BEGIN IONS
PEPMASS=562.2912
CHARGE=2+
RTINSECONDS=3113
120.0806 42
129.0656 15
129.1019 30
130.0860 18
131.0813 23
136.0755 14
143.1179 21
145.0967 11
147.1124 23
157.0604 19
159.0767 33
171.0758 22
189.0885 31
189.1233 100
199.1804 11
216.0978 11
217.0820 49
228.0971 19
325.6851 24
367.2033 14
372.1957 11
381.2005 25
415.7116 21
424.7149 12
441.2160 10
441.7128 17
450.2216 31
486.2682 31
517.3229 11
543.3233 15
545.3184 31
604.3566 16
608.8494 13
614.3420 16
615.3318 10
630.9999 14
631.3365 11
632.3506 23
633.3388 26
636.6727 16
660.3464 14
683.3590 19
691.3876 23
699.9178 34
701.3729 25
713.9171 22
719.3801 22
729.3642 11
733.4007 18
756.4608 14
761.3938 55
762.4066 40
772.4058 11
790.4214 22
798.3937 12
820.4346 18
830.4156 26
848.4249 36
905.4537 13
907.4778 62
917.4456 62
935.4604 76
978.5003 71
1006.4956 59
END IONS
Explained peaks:
120.08 → immonium F
131.08 → internal SA-CO
159.08 → internal SA
189.09 → a2+
189.12 → y2+
216.10 → internal QS
217.08 → b2+
372.20 → b6-H2O++
381.20 → b6++
415.71 → b7-H2O++
424.71 → b7++
486.27 → b4+
545.32 → internal LRFQ
633.34 → b5+
733.40 → a6+
761.39 → b6+
820.43 → a7+
830.42 → b7-H2O+
848.42 → b7+
917.45 → b8-H2O+
935.46 → b8+
978.50 → a9+
1006.50 → b9+
Rank 1: TDLRFQSSAV (prob. 0.99)
Modifications: none; Molecular formula: C48H78N14O17; Precursor mass error: +0.8 ppm; Backbone bonds with an ion: 7 of 9; Cleavage: one end was not made by the enzyme; Order not shown by the fragments: T1-D2, L3-R4

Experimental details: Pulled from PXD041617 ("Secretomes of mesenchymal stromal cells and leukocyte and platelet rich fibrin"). Sample species: Homo sapiens. The study compares the secreted proteome of human bone marrow mesenchymal stromal cells with that of leukocyte- and platelet-rich fibrin, an established growth-factor therapy, in the context of wound healing and regeneration. Conditioned media from three donors per group were analysed by label-free quantitative proteomics, with an additional pooled sample per group. Sample details: material: L-PRF conditioned medium; extract: conditioned medium, 3 kDa ultrafiltration. Cleaved with trypsin. The spectra come from LTQ Orbitrap Elite, and fragmentation was by HCD.